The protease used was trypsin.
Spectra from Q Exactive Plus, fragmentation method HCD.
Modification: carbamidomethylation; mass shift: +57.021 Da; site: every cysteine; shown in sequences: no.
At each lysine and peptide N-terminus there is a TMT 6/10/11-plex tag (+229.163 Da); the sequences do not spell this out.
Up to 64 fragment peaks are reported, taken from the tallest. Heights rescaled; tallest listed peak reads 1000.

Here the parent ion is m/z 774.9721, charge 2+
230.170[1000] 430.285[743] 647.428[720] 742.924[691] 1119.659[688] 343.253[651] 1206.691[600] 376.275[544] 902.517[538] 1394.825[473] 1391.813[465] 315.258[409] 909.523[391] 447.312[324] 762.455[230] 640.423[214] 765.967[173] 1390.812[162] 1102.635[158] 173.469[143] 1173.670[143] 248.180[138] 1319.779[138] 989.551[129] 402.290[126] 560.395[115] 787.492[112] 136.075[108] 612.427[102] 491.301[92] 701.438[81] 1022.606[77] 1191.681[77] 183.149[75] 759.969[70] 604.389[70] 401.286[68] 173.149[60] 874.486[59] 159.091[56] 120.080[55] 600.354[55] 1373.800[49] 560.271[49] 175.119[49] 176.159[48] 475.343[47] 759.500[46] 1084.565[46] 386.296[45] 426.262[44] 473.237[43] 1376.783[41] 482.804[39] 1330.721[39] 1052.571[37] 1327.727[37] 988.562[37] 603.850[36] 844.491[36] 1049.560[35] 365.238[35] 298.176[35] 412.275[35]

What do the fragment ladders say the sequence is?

At charge 2+, a precursor m/z of 774.9721 gives a neutral mass of 1547.930 Da.

y series, C-terminal residue first, counted from water plus a proton (19.018):
y1 376.275: +357.257 = K(+229.16)
y2 447.312: +71.037 = A
y3 560.395: +113.083 = L/I
y4 647.428: +87.033 = S
y5 762.455: +115.027 = D
y6 909.523: +147.068 = F
y7 1022.606: +113.083 = L/I
y8 1119.659: +97.053 = P
y9 1206.691: +87.032 = S
From the last y ion up to MH+: 342.25 = L/I with the terminal +229.16

b series read N-terminus first; origin at a proton (1.007):
b1 343.253: +342.246 = L/I with the terminal +229.16
b2 430.285: +87.032 = S
b4 640.423: +210.138 = a gap (could be L/I + P, in either order)
b5 787.492: +147.069 = F
b6 902.517: +115.025 = D
b7 989.551: +87.034 = S
b8 1102.635: +113.084 = L/I
b9 1173.670: +71.035 = A
Spacing between the final b ion and MH+ minus water: 357.26 = K(+229.16)

Answer: the peptide is ISPIFDSLAK, with calculated mass 1547.933 Da. Caveat: nothing in these steps tells L from I.

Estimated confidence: very high
Explained peaks: 120.080 (immonium F) | 230.170 (cleaved tag) | 298.176 (int(SPI)) | 315.258 (a1+) | 343.253 (b1+) | 376.275 (y1+) | 402.290 (a2+) | 412.275 (b2-H2O+) | 430.285 (b2+) | 447.312 (y2+) | 473.237 (int(PIFD)) | 560.271 (int(PIFDS)) | 560.395 (y3+) | 603.850 (y9++) | 612.427 (a4+) | 640.423 (b4+) | 647.428 (y4+) | 759.500 (a5+) | 762.455 (y5+) | 765.967 (precursor-H2O++) | 787.492 (b5+) | 902.517 (b6+) | 909.523 (y6+) | 989.551 (b7+) | 1022.606 (y7+) | 1102.635 (b8+) | 1119.659 (y8+) | 1173.670 (b9+) | 1206.691 (y9+)